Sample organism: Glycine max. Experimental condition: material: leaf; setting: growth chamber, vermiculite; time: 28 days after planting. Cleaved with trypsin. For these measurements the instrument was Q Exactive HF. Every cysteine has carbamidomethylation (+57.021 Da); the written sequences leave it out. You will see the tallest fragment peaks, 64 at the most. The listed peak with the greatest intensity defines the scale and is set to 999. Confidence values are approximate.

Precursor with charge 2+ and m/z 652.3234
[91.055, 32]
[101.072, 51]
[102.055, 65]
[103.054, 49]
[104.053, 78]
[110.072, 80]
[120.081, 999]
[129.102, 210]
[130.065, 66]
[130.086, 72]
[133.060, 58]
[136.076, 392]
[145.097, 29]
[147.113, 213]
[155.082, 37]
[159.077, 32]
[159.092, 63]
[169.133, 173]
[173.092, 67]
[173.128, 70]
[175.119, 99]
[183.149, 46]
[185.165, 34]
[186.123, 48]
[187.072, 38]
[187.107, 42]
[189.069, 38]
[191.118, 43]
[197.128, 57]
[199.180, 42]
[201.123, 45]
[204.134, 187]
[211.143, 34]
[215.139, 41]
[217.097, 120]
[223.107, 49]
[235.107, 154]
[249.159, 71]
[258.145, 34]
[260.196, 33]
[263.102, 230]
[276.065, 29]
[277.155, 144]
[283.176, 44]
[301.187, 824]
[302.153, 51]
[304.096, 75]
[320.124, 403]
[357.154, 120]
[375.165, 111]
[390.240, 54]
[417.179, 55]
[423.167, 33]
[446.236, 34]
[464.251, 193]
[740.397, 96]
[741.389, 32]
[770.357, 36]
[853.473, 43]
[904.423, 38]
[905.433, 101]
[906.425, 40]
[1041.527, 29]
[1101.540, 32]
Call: FDGMIYLYPGK
Match confidence: 0.99
Competing matches: none found
Chemical formula: C63H90N12O16S
Error: +0.3 ppm
Matched intensity: 69%
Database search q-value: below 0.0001
Peak identities:
120.081 → F immonium
301.187 → y3
320.124 → b3
136.076 → Y immonium
263.102 → b2
147.113 → y1
129.102 → y1-H2O
464.251 → y4
204.134 → y2
235.107 → a2
277.155 → int(IY)
740.397 → y6
104.053 → M immonium
304.096 → int(DGM)
130.086 → y1-NH3
249.159 → int(IY-CO)
417.179 → int(DGMI)
390.240 → int(IYL)
302.153 → int(GMI)
186.123 → y2-H2O
283.176 → y3-H2O
853.473 → y7
187.107 → y2-NH3
189.069 → int(GM)
155.082 → int(PG)
446.236 → y4-H2O